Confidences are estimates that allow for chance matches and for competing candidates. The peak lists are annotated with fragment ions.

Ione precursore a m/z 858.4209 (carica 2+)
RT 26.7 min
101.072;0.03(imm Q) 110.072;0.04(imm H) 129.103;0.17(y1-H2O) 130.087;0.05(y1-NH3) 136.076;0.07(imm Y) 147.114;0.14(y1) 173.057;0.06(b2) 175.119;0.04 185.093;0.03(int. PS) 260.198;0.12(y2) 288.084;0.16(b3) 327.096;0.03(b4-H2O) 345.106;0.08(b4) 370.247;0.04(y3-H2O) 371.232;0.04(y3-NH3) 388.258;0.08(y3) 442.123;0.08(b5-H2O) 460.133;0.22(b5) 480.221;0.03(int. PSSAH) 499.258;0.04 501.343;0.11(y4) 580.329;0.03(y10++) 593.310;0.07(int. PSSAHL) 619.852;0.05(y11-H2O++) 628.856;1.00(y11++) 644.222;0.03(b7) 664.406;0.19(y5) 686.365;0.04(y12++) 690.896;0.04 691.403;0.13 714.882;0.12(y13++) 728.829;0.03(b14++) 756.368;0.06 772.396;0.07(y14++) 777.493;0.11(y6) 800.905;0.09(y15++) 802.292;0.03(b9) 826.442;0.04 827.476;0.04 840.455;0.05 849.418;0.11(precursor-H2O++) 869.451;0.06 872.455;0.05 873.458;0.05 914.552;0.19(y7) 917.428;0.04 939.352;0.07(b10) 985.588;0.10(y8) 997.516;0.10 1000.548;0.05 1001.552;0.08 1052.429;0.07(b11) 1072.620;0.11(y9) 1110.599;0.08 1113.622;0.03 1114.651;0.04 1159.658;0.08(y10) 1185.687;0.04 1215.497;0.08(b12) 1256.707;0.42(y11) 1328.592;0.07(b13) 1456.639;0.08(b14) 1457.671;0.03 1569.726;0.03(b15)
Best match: DGDGDPSSAHLYLQLK, confident
Modifications: none | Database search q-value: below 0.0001 | Protein: Hemolysin-type calcium-binding repeat protein (DVU_1012, Q72DB7) | Position in protein: 2547-2562 | Observed mass: 1714.827 Da | Order not shown by the fragments: none

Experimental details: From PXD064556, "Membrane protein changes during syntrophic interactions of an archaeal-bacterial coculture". Organisms in this study: Nitratidesulfovibrio vulgaris str. Hildenborough and Methanococcus maripaludis S2. Sample details: material: whole cells; medium: CCMA medium, anaerobic, 37 °C; time: stationary phase. Proteolytic enzyme: trypsin. How were the spectra acquired? On Orbitrap Exploris 480, using HCD.